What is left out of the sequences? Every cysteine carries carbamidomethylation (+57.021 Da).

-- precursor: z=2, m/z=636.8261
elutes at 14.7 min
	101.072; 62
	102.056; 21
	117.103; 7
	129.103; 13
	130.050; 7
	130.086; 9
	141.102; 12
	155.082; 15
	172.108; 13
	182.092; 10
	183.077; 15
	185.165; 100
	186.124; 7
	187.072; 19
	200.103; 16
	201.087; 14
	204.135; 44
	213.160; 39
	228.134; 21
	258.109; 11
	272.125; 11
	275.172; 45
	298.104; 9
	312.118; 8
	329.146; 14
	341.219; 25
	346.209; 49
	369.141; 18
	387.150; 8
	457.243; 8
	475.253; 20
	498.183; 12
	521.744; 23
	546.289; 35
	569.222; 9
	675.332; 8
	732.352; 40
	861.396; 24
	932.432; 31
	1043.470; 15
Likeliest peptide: unassigned
Neutral mass: 1271.638 Da

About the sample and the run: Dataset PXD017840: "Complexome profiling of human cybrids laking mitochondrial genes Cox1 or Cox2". The sample was prepared from Homo sapiens. The sample: run type: fraction series; strain: 143B osteosarcoma-derived cybrid; genotype: lacking mitochondrial MT-CO1 (Cox1); extract: blue-native gel slice, in-gel tryptic digest; fraction: 37. Proteins were proteolysed with trypsin. The fragmentation method was HCD, and the measurements were made on Q Exactive.